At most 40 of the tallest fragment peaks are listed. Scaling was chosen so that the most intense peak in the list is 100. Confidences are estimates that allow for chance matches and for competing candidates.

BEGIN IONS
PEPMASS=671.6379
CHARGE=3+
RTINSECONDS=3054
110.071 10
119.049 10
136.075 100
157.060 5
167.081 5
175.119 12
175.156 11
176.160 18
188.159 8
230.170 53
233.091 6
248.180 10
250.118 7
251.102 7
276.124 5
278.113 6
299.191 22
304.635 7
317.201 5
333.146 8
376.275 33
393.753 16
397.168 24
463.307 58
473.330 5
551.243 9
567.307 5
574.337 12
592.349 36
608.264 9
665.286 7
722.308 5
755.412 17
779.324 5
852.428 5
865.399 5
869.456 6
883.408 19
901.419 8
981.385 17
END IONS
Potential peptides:
#1 (tmt)-S(ph)PGGGGGSDYNYESK(tmt)	very high
Modified residues: a TMT 6/10/11-plex tag on the N-terminus, phosphorylation on S1 and a TMT 6/10/11-plex tag on K15
Elemental formula: C77[13C]8H128N19[15N]2O33P
Calculated mass: 2011.8930 Da
Matched intensity: 70%
Bond coverage: 12 of 14
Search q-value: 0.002
Protein: Interleukin enhancer-binding factor 3 (ILF3, Q12906)
Residues: 792-806
Observed mass: 2011.892 Da
Cleavage: one end was not made by the enzyme
Interpreted peaks:
imm Y	136.075
cleaved tag	230.170
int. YN-28	250.118
int. YN	278.113
y1	376.275
b1	397.168
y2	463.307
b3	551.243
b5-98	567.307
y3-18	574.337
y3	592.349
b4	608.264
b5	665.286
b6	722.308
y4	755.412
b7	779.324
y5-17	852.428
y5	869.456
b9-98	883.408
b9	981.385

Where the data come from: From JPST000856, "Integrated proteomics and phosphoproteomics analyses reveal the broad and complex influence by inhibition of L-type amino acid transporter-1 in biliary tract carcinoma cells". Material from Homo sapiens was analysed. Sample conditions: strain: KKU-213; material: biliary tract cancer cells; extract: IMAC phosphopeptide enrichment. Protease: trypsin. The measurements were made on Q Exactive.